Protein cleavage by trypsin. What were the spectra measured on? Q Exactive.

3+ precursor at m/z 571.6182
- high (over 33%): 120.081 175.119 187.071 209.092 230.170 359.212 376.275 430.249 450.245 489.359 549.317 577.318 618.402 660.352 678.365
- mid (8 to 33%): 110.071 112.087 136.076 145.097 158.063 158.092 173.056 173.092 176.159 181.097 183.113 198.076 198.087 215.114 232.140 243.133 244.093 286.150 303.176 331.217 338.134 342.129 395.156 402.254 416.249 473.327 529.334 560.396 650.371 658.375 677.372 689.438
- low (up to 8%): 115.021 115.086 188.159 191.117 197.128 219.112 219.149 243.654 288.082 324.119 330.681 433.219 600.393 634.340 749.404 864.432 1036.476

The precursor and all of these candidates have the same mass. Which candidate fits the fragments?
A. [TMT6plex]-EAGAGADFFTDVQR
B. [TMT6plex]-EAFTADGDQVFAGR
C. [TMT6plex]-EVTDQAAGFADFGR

B - [TMT6plex]-EAFTADGDQVFAGR. Per candidate, the matched b and y ions number 5 for A, 13 for B and 3 for C.

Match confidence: 99%
Assignments: y1+ at 175.119, y2+ at 232.140, y3+ at 303.176, y4+ at 450.245, y5+ at 549.317, y6+ at 677.372, b1+ at 359.212, b2+ at 430.249, b3+ at 577.318, b4+ at 678.365, b5+ at 749.404, b6+ at 864.432, b8+ at 1036.476, y1-NH3+ at 158.092, y2-NH3+ at 215.114, y3-NH3+ at 286.150, y4-NH3+ at 433.219, b4-H2O+ at 660.352, a1+ at 331.217, a2+ at 402.254, a4+ at 650.371, int TA-CO at 145.097, int DG at 173.056, int TA at 173.092, int AD at 187.071, int AF-CO at 191.117, int AF at 219.112, int DQ at 244.093, int DGD at 288.082, Imm-R-NH3 at 112.087, Imm-F at 120.081, intact tag at 230.170